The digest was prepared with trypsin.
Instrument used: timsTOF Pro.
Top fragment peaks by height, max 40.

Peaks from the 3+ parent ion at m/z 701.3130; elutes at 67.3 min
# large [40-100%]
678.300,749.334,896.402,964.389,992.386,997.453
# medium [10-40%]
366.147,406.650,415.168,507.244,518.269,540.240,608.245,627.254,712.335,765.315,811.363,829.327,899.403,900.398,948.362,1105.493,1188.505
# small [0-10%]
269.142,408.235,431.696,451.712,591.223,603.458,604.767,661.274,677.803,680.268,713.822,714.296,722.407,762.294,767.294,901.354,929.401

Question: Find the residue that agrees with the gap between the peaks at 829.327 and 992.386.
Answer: Gap 163.059: tyrosine (Y), residue mass 163.063.

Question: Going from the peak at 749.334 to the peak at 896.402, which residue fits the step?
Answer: The match is phenylalanine (F): gap 147.068, residue mass 147.068.

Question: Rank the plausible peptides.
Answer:
#1 M[+15.9949]FAPHNDYITFAC[+57.0215]QWGK, probability 99%

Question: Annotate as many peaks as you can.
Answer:
- 366.147: b3
- 406.650: b7-NH3++
- 415.168: b7++
- 518.269: y4
- 661.274: y5-NH3
- 678.300: y5
- 714.296: b6
- 749.334: y6
- 811.363: y13-H2O++
- 829.327: b7
- 896.402: y7
- 964.389: a8
- 992.386: b8
- 997.453: y8
- 1188.505: b10-H2O

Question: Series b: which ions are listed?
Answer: b3, b6, b7 and b8.

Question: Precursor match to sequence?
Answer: Expected m/z 701.3135; deviation -0.7 ppm.